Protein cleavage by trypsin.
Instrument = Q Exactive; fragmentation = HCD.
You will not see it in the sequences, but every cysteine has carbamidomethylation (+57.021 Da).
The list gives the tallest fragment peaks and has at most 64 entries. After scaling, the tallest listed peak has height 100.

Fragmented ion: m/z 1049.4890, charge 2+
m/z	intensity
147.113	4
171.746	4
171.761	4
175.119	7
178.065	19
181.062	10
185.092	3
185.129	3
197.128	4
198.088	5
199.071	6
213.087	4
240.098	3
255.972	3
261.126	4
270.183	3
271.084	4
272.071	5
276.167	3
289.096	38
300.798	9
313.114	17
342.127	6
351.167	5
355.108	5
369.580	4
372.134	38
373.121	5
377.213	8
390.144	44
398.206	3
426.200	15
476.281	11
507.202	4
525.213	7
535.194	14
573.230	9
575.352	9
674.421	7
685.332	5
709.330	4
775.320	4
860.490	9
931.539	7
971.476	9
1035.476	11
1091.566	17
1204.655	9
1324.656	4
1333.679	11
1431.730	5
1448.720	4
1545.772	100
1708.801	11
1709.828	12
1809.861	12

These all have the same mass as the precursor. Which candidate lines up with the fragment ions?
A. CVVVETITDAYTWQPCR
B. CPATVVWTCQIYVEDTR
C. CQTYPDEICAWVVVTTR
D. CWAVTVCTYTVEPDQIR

Answer: C (CQTYPDEICAWVVVTTR).

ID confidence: 99%
Peak annotations: 1545.772 y13, 390.144 b3, 289.096 b2, 372.134 b3-H2O, 1091.566 y9, 535.194 b4-H2O, 1809.861 y15, 476.281 y4, 1333.679 y11, 1204.655 y10, 575.352 y5, 860.490 y7, 377.213 y3, 674.421 y6, 175.119 y1, 931.539 y8, 342.127 PDE internal, 272.071 b2-NH3, 373.121 b3-NH3, 1448.720 y12, 213.087 PD internal, 271.084 b2-H2O, 185.092 PD-CO internal, 276.167 y2